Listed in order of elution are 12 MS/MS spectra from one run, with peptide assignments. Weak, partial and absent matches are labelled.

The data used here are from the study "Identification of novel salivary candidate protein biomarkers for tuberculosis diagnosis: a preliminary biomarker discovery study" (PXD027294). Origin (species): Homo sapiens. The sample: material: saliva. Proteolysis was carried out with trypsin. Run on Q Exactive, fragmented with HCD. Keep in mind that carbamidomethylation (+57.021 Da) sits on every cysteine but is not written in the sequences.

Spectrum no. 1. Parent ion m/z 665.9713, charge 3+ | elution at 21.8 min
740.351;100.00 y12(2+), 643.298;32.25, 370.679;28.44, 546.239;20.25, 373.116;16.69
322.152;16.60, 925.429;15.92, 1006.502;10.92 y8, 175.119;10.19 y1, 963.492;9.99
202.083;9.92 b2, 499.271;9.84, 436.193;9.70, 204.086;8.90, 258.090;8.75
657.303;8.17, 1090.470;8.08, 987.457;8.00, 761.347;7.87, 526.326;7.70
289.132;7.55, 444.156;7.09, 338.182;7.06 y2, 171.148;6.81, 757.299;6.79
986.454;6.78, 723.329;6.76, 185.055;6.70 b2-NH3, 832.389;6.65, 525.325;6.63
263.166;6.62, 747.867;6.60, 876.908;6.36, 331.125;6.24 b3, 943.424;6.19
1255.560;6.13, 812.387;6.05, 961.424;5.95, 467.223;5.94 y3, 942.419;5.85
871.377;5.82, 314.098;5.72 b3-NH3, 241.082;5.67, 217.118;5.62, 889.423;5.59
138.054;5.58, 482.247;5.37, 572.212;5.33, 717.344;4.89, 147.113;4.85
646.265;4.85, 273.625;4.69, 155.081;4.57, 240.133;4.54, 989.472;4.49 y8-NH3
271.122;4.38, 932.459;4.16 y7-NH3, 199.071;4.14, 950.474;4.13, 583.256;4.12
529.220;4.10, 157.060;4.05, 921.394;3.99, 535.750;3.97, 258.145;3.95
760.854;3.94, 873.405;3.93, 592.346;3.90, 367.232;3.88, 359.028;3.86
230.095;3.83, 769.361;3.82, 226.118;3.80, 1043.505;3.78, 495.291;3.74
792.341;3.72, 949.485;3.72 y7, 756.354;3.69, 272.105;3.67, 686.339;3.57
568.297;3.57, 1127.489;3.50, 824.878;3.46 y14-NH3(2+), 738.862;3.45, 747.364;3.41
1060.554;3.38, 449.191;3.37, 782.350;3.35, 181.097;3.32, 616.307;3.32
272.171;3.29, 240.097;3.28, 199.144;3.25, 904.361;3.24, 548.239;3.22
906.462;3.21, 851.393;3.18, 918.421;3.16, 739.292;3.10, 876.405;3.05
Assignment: SNEEGSEEKGPEVR[Deamidated]EYR
Confidence: medium, 70%
Lower-ranked matches: none close
Measured neutral mass: 1994.892 Da

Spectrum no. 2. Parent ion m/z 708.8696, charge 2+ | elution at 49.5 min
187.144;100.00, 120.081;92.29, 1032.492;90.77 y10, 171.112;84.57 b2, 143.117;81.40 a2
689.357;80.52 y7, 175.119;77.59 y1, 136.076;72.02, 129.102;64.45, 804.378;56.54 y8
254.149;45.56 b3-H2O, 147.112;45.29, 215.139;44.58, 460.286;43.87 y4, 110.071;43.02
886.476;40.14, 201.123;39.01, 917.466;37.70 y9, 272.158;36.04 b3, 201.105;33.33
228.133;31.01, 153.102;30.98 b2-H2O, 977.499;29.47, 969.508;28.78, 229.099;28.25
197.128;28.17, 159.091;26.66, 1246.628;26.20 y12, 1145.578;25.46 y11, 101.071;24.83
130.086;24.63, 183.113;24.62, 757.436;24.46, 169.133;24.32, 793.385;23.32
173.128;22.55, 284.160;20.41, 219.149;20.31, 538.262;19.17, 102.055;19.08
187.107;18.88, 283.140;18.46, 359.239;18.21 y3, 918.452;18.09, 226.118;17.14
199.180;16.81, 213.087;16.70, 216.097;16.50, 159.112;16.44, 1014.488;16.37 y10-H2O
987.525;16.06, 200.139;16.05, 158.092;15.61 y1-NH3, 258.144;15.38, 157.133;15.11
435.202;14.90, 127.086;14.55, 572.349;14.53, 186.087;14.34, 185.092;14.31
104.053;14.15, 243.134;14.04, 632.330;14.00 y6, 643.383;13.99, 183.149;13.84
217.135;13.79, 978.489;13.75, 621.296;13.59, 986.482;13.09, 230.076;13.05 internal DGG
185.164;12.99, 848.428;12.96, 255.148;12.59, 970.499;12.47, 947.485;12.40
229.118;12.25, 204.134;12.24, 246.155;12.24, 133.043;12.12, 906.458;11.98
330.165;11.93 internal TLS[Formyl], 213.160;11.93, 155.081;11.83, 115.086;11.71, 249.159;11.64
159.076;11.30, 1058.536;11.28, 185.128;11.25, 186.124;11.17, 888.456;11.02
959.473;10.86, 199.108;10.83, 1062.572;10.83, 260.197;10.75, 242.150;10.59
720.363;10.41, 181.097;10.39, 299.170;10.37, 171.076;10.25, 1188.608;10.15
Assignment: AVTLS[Formyl]LDGGDTAIR
Confidence: fairly high, 90%
Lower-ranked matches: none close
Elemental formula: C59H101N17O23
Backbone bonds with an ion: 10 of 13
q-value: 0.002
Source protein: Mucin-5B (MUC5B, Q9HC84)
Protein positions: 480-493
Species: Homo sapiens
Measured neutral mass: 1415.725 Da

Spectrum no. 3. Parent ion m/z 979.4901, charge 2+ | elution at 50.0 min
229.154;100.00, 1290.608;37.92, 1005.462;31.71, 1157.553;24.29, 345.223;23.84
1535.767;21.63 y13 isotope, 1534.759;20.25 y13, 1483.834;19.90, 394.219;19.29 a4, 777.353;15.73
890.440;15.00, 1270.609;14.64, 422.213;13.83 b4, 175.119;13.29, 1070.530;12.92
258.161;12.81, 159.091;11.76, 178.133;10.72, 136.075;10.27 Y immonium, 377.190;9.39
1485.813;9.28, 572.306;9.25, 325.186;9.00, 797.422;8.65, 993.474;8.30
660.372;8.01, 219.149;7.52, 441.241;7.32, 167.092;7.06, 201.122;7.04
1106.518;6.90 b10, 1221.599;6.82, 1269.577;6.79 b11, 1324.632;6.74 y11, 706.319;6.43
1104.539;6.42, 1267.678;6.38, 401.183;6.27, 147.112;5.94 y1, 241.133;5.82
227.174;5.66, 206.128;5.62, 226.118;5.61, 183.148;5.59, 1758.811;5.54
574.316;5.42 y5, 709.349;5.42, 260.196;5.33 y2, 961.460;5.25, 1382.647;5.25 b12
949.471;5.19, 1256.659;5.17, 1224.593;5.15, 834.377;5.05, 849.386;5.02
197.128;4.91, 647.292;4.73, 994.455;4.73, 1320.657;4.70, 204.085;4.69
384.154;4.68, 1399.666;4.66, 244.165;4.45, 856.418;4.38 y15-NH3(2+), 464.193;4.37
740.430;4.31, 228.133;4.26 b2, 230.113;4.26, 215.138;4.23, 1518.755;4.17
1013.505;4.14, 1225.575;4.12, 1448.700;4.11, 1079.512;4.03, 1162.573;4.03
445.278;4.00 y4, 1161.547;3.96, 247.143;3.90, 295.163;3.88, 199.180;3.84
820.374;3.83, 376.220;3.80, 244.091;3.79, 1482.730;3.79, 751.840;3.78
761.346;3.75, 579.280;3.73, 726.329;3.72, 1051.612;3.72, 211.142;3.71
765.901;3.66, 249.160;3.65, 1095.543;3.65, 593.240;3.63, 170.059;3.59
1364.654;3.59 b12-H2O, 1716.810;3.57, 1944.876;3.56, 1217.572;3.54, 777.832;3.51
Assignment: LNGHPITEDEYLENALK picked at isotope +2
Confidence: fairly high, 90%
Lower-ranked matches: none close
Elemental formula: C86H134N22O30
Backbone bonds with an ion: 9 of 16
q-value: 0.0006
Source protein: Guanylate-binding protein 6 (GBP6, Q6ZN66)
Protein positions: 189-205
Species: Homo sapiens
Measured neutral mass: 1956.966 Da (M+2 peak)

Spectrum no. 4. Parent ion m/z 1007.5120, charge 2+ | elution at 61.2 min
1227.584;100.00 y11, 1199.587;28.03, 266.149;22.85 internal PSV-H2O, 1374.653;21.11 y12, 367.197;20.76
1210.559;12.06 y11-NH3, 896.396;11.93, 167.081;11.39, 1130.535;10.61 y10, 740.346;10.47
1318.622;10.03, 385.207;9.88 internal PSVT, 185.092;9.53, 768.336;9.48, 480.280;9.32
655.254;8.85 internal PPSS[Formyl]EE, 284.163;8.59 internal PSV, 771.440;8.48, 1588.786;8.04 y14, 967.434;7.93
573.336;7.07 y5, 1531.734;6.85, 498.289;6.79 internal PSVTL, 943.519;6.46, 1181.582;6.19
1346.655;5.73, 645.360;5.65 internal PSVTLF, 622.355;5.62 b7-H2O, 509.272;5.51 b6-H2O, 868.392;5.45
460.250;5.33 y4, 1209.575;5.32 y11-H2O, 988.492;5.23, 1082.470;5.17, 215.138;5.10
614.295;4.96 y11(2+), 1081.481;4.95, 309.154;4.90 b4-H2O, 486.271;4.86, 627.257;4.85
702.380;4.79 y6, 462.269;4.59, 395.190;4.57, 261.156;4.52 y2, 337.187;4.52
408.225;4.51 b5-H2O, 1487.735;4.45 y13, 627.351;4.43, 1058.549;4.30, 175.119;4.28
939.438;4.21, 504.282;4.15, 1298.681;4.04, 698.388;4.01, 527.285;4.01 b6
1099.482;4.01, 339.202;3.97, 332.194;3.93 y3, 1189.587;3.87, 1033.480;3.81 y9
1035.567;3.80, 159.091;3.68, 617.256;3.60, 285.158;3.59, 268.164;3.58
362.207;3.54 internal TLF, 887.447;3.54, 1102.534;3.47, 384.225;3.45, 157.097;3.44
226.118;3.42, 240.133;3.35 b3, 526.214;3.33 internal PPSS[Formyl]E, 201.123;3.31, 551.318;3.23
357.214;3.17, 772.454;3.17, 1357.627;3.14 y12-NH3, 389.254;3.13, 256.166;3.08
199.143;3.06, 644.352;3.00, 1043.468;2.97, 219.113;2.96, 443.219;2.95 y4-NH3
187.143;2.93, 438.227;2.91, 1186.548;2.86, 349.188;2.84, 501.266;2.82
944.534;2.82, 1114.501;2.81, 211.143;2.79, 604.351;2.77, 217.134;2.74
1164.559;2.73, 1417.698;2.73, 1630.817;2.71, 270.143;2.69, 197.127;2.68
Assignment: AAPSVTLFPPSS[Formyl]EELQANK
Confidence: low, 45%
Lower-ranked matches: AAPSVTLFPPS[Formyl]SEELQANK (low, 40%)
Measured neutral mass: 2013.009 Da

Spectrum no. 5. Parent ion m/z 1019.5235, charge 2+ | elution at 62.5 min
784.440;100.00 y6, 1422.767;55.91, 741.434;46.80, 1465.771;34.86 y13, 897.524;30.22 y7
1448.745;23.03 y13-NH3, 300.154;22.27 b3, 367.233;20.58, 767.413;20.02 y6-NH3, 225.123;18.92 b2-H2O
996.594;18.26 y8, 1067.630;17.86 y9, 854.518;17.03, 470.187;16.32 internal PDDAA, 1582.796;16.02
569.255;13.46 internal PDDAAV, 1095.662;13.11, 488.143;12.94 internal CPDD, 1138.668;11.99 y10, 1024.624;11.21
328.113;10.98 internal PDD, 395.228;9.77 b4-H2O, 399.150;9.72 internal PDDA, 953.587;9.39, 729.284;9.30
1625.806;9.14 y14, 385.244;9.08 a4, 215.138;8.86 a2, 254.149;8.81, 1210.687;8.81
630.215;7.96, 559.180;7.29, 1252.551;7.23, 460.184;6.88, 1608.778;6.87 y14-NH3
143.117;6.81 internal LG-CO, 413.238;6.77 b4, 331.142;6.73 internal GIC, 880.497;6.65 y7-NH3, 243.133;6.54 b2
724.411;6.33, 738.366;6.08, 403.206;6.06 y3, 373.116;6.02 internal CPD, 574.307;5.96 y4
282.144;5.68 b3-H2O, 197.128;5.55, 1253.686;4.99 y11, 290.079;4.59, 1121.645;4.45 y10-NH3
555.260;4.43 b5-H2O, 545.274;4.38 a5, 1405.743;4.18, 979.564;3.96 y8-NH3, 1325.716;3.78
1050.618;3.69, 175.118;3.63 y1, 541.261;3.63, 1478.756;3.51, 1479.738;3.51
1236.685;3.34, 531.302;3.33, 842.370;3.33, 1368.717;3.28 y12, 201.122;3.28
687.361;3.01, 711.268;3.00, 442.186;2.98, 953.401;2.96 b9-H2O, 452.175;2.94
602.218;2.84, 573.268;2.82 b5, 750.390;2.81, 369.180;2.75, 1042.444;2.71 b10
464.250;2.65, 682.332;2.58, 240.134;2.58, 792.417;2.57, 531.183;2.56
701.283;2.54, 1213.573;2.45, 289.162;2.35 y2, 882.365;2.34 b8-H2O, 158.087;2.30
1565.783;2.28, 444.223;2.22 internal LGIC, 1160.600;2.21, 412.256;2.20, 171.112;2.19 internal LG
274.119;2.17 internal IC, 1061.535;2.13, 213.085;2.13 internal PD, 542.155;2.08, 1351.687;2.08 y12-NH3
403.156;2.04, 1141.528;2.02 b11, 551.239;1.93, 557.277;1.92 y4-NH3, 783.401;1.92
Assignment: ELGICPDDAAVIPIK[Carbamyl]NNR
Confidence: fairly high, 90%
Lower-ranked matches: none close
Elemental formula: C86H144N26O29S
Backbone bonds with an ion: 15 of 17
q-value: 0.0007
Source protein: Prolactin-inducible protein (PIP, P12273)
Protein positions: 119-136
Species: Homo sapiens
Measured neutral mass: 2037.032 Da

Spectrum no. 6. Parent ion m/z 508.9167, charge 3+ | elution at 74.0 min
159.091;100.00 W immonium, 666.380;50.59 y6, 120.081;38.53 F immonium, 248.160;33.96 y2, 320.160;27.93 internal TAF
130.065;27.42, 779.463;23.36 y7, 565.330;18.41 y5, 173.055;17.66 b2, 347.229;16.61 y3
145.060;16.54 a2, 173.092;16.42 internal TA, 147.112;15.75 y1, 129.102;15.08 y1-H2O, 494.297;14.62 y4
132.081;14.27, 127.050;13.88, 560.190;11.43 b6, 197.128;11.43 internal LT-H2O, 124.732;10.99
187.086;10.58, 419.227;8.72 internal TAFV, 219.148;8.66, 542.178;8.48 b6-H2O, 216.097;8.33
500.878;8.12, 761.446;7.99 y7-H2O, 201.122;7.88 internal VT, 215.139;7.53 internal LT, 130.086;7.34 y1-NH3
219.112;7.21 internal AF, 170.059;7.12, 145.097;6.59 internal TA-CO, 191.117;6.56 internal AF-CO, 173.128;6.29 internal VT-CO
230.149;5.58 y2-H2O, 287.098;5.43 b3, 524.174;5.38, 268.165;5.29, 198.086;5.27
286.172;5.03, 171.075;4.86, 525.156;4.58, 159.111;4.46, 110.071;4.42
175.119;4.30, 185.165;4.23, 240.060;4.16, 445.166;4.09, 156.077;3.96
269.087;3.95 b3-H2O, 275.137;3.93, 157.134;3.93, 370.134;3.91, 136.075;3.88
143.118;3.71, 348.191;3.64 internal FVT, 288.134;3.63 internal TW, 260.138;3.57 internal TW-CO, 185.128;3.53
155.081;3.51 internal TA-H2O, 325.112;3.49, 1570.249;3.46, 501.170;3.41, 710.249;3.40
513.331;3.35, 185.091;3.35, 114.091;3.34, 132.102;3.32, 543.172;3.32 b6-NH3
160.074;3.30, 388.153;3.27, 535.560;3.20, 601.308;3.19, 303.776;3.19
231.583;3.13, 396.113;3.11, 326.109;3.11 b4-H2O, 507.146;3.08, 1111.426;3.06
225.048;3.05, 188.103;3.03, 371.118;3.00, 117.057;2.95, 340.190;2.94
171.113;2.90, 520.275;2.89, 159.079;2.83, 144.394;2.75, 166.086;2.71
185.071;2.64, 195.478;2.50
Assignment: DGNGN[Deamidated]TWLTAFVTK
Confidence: fairly high, 85%
Lower-ranked matches: none close
Elemental formula: C68H101N17O23
Backbone bonds with an ion: 10 of 13
Source protein: Alpha-2-macroglobulin-like protein 1 (A2ML1, A8K2U0)
Protein positions: 1030-1043
Species: Homo sapiens
Measured neutral mass: 1523.728 Da

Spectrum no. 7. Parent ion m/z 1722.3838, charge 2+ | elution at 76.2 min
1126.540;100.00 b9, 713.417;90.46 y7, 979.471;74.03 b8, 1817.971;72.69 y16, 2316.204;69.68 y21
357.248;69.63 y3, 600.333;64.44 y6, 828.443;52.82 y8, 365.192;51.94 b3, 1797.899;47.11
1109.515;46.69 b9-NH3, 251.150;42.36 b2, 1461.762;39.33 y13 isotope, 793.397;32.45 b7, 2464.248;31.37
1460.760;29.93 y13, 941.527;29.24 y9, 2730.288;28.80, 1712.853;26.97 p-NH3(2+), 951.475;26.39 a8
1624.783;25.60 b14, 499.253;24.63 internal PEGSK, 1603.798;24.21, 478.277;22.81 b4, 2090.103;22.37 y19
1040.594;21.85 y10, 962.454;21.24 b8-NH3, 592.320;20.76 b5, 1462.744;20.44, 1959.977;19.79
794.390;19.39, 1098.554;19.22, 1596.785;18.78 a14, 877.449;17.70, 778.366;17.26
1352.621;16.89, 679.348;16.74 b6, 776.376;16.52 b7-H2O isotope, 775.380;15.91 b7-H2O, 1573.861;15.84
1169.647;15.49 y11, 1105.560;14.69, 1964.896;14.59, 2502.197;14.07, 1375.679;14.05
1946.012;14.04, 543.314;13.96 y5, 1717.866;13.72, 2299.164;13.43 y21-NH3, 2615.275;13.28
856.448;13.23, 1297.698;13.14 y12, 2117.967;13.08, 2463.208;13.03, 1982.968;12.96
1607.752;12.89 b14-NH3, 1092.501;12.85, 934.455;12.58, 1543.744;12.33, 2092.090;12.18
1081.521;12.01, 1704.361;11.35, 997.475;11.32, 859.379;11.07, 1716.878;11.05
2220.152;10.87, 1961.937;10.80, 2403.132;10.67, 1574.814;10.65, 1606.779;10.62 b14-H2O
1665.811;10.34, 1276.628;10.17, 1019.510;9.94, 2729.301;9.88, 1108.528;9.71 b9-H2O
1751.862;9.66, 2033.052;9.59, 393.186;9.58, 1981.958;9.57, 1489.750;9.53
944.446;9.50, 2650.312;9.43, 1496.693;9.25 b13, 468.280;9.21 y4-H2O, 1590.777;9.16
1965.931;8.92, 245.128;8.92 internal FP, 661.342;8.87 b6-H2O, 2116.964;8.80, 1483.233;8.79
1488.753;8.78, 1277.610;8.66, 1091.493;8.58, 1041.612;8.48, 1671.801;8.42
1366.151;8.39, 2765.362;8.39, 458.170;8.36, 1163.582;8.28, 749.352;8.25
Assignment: LHNLNSNWFPEGSKPFIYQEVIDLGGEPIK picked at isotope +2
Confidence: fairly high, 90%
Lower-ranked matches: LHNLNSNWFPEGSKPFIYQ[Deamidated]EVIDLGGEPIK picked at isotope +1 (very low, 10%)
Elemental formula: C160H237N39O46
Backbone bonds with an ion: 21 of 29
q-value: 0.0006
Source protein: Alpha-amylase 1A (AMY1A, P0DUB6)
Protein positions: 229-258
Species: Homo sapiens
Measured neutral mass: 3442.753 Da (M+2 peak)

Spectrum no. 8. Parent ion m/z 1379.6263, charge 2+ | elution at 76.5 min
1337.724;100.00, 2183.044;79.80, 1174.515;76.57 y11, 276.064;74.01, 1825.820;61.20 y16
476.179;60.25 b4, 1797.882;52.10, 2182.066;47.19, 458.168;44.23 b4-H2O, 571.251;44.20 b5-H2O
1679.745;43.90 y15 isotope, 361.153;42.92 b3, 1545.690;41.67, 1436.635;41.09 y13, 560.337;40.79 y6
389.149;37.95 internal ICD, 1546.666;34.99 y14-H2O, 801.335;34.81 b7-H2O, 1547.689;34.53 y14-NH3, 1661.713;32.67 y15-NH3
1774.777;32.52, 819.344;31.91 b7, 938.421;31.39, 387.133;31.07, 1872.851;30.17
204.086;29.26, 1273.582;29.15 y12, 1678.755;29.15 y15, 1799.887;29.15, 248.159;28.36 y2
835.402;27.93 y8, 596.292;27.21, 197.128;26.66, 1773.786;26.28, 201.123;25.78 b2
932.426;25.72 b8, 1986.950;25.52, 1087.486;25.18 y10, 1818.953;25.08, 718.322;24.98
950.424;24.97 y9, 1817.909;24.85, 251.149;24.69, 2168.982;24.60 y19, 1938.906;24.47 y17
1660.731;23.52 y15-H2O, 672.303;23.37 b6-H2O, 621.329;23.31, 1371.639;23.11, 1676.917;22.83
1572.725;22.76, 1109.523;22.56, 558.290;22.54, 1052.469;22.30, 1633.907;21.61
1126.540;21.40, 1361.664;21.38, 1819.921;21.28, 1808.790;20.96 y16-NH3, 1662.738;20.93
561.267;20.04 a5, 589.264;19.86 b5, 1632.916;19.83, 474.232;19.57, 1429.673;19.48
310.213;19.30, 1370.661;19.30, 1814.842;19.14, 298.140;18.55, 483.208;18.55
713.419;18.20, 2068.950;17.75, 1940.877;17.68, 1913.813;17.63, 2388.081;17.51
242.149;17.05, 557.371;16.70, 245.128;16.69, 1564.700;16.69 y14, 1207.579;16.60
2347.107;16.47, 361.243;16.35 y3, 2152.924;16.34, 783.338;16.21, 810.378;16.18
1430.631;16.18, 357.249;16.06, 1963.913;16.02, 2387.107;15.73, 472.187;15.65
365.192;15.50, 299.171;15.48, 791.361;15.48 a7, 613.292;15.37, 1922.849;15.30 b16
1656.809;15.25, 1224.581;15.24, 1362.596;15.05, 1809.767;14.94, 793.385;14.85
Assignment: SICDITEIFNQYVSHDCDGAALTK picked at isotope +1
Confidence: high, 99%
Lower-ranked matches: none close
Elemental formula: C117H181N31O42S2
Backbone bonds with an ion: 17 of 23
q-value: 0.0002
Source protein: Trichohyalin (TCHH, Q07283)
Protein positions: 7-30
Species: Homo sapiens
Measured neutral mass: 2757.238 Da (M+1 peak)

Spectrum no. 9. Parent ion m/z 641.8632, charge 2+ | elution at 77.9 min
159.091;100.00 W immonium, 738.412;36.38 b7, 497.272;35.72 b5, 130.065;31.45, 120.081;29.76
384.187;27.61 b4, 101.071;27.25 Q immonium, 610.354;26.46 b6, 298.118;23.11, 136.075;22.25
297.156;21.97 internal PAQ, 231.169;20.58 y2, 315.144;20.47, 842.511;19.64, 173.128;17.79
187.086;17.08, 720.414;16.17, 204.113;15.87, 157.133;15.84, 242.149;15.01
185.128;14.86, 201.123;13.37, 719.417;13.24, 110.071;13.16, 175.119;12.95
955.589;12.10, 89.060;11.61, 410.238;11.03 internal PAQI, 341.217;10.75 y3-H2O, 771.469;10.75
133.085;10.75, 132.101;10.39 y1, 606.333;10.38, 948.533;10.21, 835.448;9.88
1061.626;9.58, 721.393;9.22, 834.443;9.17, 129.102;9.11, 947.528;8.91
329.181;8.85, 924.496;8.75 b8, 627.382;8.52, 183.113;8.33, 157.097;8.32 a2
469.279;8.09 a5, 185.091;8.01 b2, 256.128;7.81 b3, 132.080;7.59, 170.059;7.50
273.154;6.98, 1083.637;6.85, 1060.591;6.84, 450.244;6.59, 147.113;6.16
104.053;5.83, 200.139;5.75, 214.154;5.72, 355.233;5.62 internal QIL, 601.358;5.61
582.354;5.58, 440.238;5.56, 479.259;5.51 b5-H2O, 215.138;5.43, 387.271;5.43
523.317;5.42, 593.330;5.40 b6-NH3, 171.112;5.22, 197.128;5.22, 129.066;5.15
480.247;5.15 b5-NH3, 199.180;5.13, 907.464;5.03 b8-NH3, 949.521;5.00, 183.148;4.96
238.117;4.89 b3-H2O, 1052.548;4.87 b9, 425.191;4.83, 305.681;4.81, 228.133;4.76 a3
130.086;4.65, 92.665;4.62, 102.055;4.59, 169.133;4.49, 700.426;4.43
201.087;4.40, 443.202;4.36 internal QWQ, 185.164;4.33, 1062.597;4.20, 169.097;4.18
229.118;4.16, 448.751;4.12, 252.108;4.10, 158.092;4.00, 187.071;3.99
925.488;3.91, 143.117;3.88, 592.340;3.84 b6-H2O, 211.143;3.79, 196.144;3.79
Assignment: SPAQILQWQVL
Confidence: high, 99%
Lower-ranked matches: none close
Elemental formula: C60H95N15O16
Backbone bonds with an ion: 9 of 10
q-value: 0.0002
Source protein: Kappa-casein (CSN3, P02668)
Protein positions: 90-100
Species: Bos taurus
Measured neutral mass: 1281.712 Da
Specificity: one end was not made by the enzyme

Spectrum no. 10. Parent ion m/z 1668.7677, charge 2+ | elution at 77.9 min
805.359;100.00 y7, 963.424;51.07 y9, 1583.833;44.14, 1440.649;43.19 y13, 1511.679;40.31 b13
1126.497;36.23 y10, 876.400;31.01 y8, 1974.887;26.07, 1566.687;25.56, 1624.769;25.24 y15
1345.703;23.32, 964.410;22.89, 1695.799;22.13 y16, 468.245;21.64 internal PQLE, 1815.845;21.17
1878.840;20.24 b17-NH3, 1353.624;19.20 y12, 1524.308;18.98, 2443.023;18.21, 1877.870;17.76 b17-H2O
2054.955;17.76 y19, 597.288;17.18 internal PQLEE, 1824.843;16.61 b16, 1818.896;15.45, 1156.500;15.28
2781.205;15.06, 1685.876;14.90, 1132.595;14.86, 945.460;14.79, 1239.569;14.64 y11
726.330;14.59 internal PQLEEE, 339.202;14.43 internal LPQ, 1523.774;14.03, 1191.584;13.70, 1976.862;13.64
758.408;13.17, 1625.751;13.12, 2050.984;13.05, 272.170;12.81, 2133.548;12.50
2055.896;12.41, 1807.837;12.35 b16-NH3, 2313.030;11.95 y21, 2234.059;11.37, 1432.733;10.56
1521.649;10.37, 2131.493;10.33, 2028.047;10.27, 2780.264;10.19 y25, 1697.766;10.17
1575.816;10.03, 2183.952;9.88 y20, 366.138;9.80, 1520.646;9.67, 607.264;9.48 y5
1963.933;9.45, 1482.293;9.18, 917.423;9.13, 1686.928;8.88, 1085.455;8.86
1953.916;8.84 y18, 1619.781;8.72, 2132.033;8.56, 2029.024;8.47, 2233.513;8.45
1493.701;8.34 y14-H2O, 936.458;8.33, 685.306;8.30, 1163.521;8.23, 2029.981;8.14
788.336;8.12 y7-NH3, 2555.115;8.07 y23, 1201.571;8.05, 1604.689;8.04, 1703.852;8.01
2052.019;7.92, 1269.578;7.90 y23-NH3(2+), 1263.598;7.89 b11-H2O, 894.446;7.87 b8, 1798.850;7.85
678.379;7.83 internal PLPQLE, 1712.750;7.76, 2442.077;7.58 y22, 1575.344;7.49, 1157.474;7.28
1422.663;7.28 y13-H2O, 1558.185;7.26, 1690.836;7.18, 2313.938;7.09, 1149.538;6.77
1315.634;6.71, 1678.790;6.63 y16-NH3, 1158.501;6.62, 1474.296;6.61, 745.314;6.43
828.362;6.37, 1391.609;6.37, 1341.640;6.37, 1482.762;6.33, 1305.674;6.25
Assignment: ESEPLPQLEEETEEALASNLYSAPTSCQGR picked at isotope +1
Confidence: high, 99%
Lower-ranked matches: none close
Elemental formula: C139H219N37O56S
Backbone bonds with an ion: 19 of 29
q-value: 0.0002
Source protein: Uridylate-specific endoribonuclease (ENDOU, P21128)
Protein positions: 64-93
Species: Homo sapiens
Measured neutral mass: 3335.521 Da (M+1 peak)

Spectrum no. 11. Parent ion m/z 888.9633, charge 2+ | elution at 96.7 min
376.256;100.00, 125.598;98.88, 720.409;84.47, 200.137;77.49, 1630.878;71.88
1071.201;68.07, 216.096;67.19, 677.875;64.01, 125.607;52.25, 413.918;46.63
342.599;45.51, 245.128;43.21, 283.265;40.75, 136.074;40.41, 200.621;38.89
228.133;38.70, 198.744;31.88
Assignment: not identified
Measured neutral mass: 1775.912 Da

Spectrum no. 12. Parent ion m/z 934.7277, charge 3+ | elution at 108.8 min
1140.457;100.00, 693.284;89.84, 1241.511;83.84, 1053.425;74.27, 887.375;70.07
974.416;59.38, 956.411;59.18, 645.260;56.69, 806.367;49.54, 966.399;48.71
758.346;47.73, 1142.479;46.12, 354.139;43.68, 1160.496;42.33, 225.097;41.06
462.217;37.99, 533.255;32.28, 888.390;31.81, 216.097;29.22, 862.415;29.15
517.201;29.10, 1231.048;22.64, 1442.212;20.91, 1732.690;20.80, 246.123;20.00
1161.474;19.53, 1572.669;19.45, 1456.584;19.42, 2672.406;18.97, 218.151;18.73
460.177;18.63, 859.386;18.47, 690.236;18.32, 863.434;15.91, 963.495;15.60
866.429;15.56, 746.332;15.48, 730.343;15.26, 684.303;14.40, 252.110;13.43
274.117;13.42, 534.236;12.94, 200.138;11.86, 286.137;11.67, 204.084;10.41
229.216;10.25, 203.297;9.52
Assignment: not identified
Measured neutral mass: 2801.161 Da